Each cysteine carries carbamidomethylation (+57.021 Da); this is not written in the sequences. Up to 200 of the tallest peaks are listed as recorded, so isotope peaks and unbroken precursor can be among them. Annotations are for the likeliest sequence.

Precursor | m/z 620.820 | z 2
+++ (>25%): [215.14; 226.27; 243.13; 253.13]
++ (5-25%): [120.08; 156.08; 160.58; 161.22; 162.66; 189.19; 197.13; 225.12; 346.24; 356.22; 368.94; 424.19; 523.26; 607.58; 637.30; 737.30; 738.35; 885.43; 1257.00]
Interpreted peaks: y1 at 156.08, y2 at 253.13, y4 at 424.19, y5 at 523.26, y6 at 637.30, y7 at 738.35, y8 at 885.43, b2 at 243.13, b3 at 356.22, b2-H2O at 225.12, a2 at 215.14, immonium F at 120.08
Peptide: EIIFTNVGNPH
Posterior probability: 0.99
Could also be: -
PTMs: none
Theoretical neutral mass: 1239.6248 Da
Explained intensity: 56%
Bond coverage: 8 of 10
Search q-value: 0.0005

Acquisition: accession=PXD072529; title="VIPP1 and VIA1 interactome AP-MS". Organisms in this study: Synechocystis sp. PCC 6803 and Chlamydomonas reinhardtii. Sample details: extract: co-immunoprecipitation eluate, in-gel trypsin digest. The peptides come from proteins digested with trypsin. The method of fragmentation was HCD.